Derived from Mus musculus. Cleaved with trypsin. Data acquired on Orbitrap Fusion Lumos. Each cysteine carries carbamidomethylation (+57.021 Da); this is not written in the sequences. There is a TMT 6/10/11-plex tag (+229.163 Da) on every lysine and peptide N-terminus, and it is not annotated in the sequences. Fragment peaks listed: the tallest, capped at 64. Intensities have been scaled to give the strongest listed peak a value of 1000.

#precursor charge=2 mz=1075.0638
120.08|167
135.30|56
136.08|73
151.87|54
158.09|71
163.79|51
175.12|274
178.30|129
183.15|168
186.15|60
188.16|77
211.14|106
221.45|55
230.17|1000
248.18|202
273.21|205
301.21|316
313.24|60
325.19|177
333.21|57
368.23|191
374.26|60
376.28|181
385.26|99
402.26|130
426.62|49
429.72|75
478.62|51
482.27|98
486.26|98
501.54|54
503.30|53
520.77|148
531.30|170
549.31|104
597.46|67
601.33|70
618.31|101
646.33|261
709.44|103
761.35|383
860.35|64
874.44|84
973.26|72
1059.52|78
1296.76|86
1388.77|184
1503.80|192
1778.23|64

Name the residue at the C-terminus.
Arginine, i.e. R.

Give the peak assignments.
175.12 [y1 +R]; 385.26 [y3 +PI]; 709.44 [y6 +PLN]; 1388.77 [y12]; 1503.80 [y13 +D]; 301.21 [b1 +A]; 402.26 [b2 +T]; 531.30 [b3 +E]; 646.33 [b4 +N[Deamidated]]; 761.35 [b5 +D]; 874.44 [b6 +I]; 1059.52 [b8 +AN]; 158.09 [y1-NH3]; 368.23 [y3-NH3]; 482.27 [y4-NH3]; 273.21 [a1]; 374.26 [a2]; 503.30 [a3]; 183.15 [internal PL-CO]; 211.14 [internal PL]; 325.19 [internal PLN]; 120.08 [imm. F]; 230.17 [cleaved tag]

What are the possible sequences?
ATEN[Deamidated]DIANFFSPLNPIR
Match confidence: 99%

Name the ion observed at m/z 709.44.
The annotation at m/z 709.44 is y6, which stands for the last 6 residues (PLNPIR), charge 1+.

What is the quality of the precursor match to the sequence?
By calculation the m/z is 1075.0600, which means an error of +3.5 ppm.

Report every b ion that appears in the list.
b1, b2, b3, b4, b5, b6 and b8.